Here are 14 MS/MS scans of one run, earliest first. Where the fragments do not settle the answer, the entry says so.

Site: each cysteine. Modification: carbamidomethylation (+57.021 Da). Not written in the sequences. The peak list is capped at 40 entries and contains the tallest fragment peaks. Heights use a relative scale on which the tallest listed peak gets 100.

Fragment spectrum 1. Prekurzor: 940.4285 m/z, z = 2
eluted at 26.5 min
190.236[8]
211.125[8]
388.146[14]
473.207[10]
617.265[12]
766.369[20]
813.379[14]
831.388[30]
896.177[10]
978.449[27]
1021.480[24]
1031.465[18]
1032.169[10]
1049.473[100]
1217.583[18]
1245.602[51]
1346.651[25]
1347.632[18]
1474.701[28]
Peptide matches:
1. EAMERPTYAPVTQGADGS (0.90)
Modified residues: none | Explained intensity: 82% | From protein: D-alanine--D-alanine ligase (ddl, A0A0D8FRK4) | Position in protein: 339-356
Assigned peaks: 388.146 (y5-H2O), 617.265 (b5), 766.369 (b14++), 813.379 (y9-H2O), 831.388 (y9), 978.449 (b8), 1021.480 (a9), 1031.465 (b9-H2O), 1049.473 (b9), 1245.602 (b11), 1346.651 (b12), 1474.701 (b13)

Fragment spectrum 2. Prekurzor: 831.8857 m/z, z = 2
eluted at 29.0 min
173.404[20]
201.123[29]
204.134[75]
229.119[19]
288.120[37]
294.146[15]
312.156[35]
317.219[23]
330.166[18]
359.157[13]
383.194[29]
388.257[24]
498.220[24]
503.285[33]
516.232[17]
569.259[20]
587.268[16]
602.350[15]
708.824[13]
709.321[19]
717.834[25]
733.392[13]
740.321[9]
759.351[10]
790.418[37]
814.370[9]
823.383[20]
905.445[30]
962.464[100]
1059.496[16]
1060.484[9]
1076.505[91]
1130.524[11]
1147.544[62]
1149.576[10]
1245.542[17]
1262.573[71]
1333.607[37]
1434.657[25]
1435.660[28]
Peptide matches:
1. EVTADANGN(deam)GMVDAIGK (0.99)
Modified residues: deamidation on N9 | Explained intensity: 92% | From protein: 2-isopropylmalate synthase (leuA1, A0A0D8FWY0) | Position in protein: 417-433
Assigned peaks: 201.123 (a2), 204.134 (y2), 229.119 (b2), 288.120 (internal-TAD), 312.156 (b3-H2O), 317.219 (y3), 330.166 (b3), 359.157 (internal-TADA), 383.194 (b4-H2O), 388.257 (y4), 498.220 (b5-H2O), 503.285 (y5), 516.232 (b5), 569.259 (b6-H2O), 587.268 (b6), 602.350 (y6), 708.824 (y15-H2O++), 709.321 (y15-NH3++), 717.834 (y15++), 733.392 (y7), 740.321 (b8-H2O), 790.418 (y8), 823.383 (precursor-NH3++), 905.445 (y9), 962.464 (y10), 1076.505 (y11), 1130.524 (y12-NH3), 1147.544 (y12), 1245.542 (y13-NH3), 1262.573 (y13), 1333.607 (y14), 1434.657 (y15), 1435.660 (y15 isotope)

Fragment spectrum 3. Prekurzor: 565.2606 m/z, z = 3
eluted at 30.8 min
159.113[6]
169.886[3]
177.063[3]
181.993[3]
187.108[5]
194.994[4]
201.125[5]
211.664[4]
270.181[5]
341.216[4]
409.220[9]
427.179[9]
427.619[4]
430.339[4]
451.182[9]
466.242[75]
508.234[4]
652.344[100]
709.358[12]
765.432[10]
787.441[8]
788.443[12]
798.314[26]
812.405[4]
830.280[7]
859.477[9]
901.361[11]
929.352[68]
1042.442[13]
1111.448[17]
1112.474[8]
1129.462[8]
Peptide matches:
1. VEMHGEDMISVGSFR (0.90)
Modified residues: none | Explained intensity: 75% | From protein: Trehalase (FEAC_05640, A0A0D8FX71) | Position in protein: 152-166
Assigned peaks: 159.113 (internal-SV-CO), 187.108 (internal-SV), 201.125 (a2), 409.220 (y3), 466.242 (y4), 652.344 (y6), 765.432 (y7), 798.314 (b7), 901.361 (a8), 929.352 (b8), 1042.442 (b9), 1111.448 (b10-H2O), 1129.462 (b10)

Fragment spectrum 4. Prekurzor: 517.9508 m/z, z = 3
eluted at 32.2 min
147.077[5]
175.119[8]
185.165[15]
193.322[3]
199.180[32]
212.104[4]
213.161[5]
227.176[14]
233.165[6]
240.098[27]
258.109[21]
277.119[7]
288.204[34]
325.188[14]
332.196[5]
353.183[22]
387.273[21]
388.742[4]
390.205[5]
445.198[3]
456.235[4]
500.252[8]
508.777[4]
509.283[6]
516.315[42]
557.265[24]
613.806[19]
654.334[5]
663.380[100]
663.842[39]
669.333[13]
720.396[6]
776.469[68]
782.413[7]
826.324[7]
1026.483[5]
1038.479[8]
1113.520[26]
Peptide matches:
1. LIVISDEIHQ(deam)DLR (0.95)
Modified residues: deamidation on Q10 | Explained intensity: 30% | From protein: cysteine-S-conjugate beta-lyase (patB, A0A0D8FX10) | Position in protein: 196-208
Assigned peaks: 175.119 (y1), 199.180 (a2), 227.176 (b2), 288.204 (y2), 456.235 (y7++), 557.265 (y9++), 613.806 (y10++), 654.334 (y11-H2O++), 669.333 (y5), 782.413 (y6), 1026.483 (y8), 1113.520 (y9)

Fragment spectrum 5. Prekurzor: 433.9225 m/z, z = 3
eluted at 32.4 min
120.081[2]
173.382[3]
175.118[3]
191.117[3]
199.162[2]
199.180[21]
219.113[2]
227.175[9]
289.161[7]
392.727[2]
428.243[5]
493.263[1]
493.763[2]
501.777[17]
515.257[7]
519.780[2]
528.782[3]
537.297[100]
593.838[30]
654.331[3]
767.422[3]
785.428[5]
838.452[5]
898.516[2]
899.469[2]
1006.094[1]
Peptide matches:
1. LLAFALRPQ(deam)NR (0.90)
Modified residues: deamidation on Q9 | Explained intensity: 92% | From protein: SEC-C motif protein (FEAC_18260, A0A0D8FU32) | Position in protein: 461-471
Assigned peaks: 120.081 (F immonium), 175.118 (y1), 191.117 (internal-AF-CO), 199.180 (a2), 219.113 (internal-AF), 227.175 (b2), 289.161 (y2), 392.727 (y6++), 428.243 (y7++), 493.263 (y8-NH3++), 501.777 (y8++), 515.257 (y4), 528.782 (y9-NH3++), 537.297 (y9++), 593.838 (y10++), 654.331 (y5-NH3), 767.422 (y6-NH3), 838.452 (y7-NH3)

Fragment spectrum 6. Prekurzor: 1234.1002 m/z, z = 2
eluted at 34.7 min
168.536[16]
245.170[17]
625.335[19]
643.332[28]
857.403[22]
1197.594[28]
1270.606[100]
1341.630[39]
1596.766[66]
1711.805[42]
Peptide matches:
1. SIDIDVIDPSAAPGTGTPEAGGPSSR (0.60)
2. something else (0.40)
Assigned peaks: 643.332 (b6), 857.403 (y9), 1197.594 (b12), 1270.606 (y14), 1341.630 (y15), 1596.766 (y18), 1711.805 (y19)

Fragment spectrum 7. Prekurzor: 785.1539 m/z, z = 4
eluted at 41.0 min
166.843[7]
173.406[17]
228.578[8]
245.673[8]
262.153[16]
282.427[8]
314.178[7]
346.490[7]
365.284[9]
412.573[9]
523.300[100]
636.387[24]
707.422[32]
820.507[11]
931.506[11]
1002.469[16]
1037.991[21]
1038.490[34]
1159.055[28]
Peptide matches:
1. VSAFNELVAESEAADQRGEALEIAIPPGPR isolated at M+1 (0.60)
2. something else (0.40)
Assigned peaks: 262.153 (y5++), 523.300 (y5), 636.387 (y6), 707.422 (y7), 820.507 (y8), 1002.469 (b19++), 1037.991 (b20++), 1038.490 (b20++ isotope), 1159.055 (b22++)

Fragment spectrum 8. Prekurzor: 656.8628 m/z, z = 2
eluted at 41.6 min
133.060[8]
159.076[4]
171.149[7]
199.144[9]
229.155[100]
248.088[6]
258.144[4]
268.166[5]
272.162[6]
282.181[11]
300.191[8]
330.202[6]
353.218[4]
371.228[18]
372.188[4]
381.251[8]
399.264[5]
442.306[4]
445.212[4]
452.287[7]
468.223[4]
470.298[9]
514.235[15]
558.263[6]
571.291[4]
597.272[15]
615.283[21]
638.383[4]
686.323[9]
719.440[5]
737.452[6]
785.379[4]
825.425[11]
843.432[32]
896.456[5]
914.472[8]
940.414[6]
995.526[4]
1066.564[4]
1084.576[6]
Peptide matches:
1. VVTVAPGIMDTPL (0.99)
Modified residues: none | Explained intensity: 80% | From protein: 3-oxoacyl-[acyl-carrier-protein] reductase FabG (fabG1, A0A0D8FXX1) | Position in protein: 185-197
Assigned peaks: 171.149 (a2), 199.144 (b2), 229.155 (y2), 268.166 (internal-VAP), 272.162 (internal-TVA), 282.181 (b3-H2O), 300.191 (b3), 330.202 (y3), 371.228 (internal-VTVA), 381.251 (b4-H2O), 399.264 (b4), 442.306 (a5), 452.287 (b5-H2O), 470.298 (b5), 514.235 (internal-PGIMD), 558.263 (y5-H2O), 615.283 (internal-PGIMDT), 719.440 (b8-H2O), 737.452 (b8), 825.425 (y8-H2O), 843.432 (y8), 896.456 (y9-H2O), 914.472 (y9), 995.526 (y10-H2O), 1066.564 (b11-H2O), 1084.576 (b11)

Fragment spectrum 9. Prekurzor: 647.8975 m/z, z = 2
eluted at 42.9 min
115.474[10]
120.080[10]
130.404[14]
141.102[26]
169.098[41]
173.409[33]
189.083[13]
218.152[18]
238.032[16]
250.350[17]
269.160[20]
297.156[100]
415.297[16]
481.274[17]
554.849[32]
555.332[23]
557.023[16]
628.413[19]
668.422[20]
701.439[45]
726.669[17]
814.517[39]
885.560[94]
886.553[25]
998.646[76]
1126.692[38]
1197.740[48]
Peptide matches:
1. PAQIALAWLLAK (0.99)
Modified residues: none | Explained intensity: 69% | From protein: Putative oxidoreductase YdbC (ydbC1, A0A0D8FVS5) | Position in protein: 233-244
Assigned peaks: 141.102 (a2), 169.098 (b2), 218.152 (y2), 269.160 (a3), 297.156 (b3), 481.274 (b5), 555.332 (y10-NH3++), 701.439 (y6), 814.517 (y7), 885.560 (y8), 998.646 (y9), 1126.692 (y10), 1197.740 (y11)

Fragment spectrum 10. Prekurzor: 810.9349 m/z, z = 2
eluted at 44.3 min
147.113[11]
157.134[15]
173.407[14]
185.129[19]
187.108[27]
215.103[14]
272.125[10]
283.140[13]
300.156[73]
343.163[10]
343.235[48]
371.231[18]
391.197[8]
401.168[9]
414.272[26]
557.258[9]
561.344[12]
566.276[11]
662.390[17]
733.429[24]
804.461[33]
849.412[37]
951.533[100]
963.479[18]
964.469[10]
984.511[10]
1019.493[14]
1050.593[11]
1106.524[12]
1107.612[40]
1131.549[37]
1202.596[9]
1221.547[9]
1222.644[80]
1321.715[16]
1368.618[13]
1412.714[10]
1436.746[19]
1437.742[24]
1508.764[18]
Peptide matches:
1. IADVN(deam)GVFAATFAPVK (0.99)
Modified residues: deamidation on N5 | Explained intensity: 70%
Assigned peaks: 147.113 (y1), 157.134 (a2), 185.129 (b2), 187.108 (internal-DV-CO), 215.103 (internal-DV), 272.125 (internal-VN(deam)G), 300.156 (b3), 343.235 (y3), 391.197 (internal-FAAT), 401.168 (internal-ADVN(deam)), 414.272 (y4), 561.344 (y5), 662.390 (y6), 733.429 (y7), 804.461 (y8), 951.533 (y9), 1050.593 (y10), 1107.612 (y11), 1222.644 (y12), 1321.715 (y13), 1436.746 (y14), 1437.742 (y14 isotope)

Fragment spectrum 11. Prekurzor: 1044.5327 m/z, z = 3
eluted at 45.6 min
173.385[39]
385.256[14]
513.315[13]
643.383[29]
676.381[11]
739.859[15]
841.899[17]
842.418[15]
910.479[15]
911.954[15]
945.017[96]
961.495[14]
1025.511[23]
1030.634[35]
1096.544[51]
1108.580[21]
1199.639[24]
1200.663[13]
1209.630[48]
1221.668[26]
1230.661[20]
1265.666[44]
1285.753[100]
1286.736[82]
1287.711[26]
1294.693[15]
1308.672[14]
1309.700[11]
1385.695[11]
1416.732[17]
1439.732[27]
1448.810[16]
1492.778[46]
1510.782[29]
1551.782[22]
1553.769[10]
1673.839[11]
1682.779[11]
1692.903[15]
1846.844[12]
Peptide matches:
1. LSAMIRPLYANWYGGEVIADSFYGAPLR isolated at M+1 (0.90)
Modified residues: none | Explained intensity: 24% | From protein: Putative cysteine desulfurase (csd2, A0A0D8FWW1) | Position in protein: 213-240
Assigned peaks: 385.256 (y3), 513.315 (y5), 676.381 (y6), 910.479 (y8), 911.954 (b16++), 961.495 (b17++), 1025.511 (y9), 1096.544 (y10), 1209.630 (y11), 1230.661 (b11), 1416.732 (b12), 1551.782 (y15)

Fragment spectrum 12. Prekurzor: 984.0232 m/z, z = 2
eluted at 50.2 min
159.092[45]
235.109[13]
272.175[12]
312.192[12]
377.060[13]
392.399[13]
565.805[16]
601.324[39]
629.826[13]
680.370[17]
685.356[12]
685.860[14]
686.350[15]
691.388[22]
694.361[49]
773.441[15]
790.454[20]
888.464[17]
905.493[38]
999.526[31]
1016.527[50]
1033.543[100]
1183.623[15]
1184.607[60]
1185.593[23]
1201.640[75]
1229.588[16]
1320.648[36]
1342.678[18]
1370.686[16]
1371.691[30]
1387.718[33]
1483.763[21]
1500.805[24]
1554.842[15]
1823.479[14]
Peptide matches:
1. QALQHLVDQPAWITSFL (0.99)
Modified residues: none | Explained intensity: 71% | From protein: Periplasmic oligopeptide-binding protein (oppA, A0A0D8FXN5) | Position in protein: 373-389
Assigned peaks: 159.092 (W immonium), 235.109 (internal-SF), 565.805 (b10++), 601.324 (b11++), 685.356 (b12-H2O++), 685.860 (b12-NH3++), 691.388 (b6), 694.361 (b12++), 773.441 (b7-NH3), 790.454 (b7), 888.464 (b8-NH3), 905.493 (b8), 1016.527 (b9-NH3), 1033.543 (b9), 1183.623 (b11-H2O), 1184.607 (b11-NH3), 1201.640 (b11), 1370.686 (b12-NH3), 1387.718 (b12), 1483.763 (b13-NH3), 1500.805 (b13)

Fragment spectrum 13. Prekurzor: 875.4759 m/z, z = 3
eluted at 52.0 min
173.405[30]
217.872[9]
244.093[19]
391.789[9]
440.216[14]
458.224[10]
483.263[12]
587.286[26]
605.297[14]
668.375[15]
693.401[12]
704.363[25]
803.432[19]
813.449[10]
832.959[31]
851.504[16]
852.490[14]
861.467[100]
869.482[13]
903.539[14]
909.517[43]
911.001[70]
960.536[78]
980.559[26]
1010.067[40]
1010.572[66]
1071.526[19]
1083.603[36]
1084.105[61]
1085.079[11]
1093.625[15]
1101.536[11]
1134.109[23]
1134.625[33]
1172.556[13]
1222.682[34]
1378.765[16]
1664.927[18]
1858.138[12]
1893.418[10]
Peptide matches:
1. DGALTFVVVGGGATGVELAGAIAELAHK isolated at M+1 (0.99)
Modified residues: none | Explained intensity: 79% | From protein: NADH:ubiquinone reductase (non-electrogenic) (FEAC_06080, A0A0D8FW41) | Position in protein: 170-197
Assigned peaks: 244.093 (b3), 440.216 (b5-H2O), 458.224 (b5), 587.286 (b6-H2O), 605.297 (b6), 668.375 (y6), 704.363 (b7), 803.432 (b8), 832.959 (y18++), 852.490 (y8), 861.467 (y19++), 869.482 (precursor-NH3+++), 909.517 (y9), 911.001 (y20++), 960.536 (y21++), 980.559 (y10), 1010.067 (y22++), 1010.572 (y22++ isotope), 1083.603 (y23++), 1084.105 (y23++ isotope), 1093.625 (y11), 1134.109 (y24++), 1222.682 (y12), 1378.765 (y14), 1664.927 (y18)

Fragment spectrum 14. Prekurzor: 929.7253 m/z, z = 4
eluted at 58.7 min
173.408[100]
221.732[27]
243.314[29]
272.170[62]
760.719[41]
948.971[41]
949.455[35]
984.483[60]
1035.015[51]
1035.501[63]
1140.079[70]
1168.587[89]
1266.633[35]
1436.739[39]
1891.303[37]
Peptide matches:
1. YGLLAFASSLDQIGPLTASVEDAALVAEAIM(ox)GHDPR isolated at M+1 (0.60)
2. something else (0.40)
Assigned peaks: 272.170 (y2), 948.971 (y18++), 984.483 (y19++), 1035.015 (y20++), 1140.079 (y22++), 1168.587 (y23++), 1266.633 (b12), 1436.739 (b14)

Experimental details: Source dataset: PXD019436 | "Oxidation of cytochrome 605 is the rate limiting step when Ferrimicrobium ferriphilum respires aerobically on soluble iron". Source organism: Ferrimicrobium acidiphilum DSM 19497. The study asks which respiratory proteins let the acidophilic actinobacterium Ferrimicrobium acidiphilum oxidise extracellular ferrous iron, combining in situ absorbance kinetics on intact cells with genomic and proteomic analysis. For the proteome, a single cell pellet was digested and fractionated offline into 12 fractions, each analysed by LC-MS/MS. Experimental condition: strain: DSM 19497; material: cells. The proteins had been digested by trypsin. Instrument used: Orbitrap Fusion. Fragmentation used: HCD.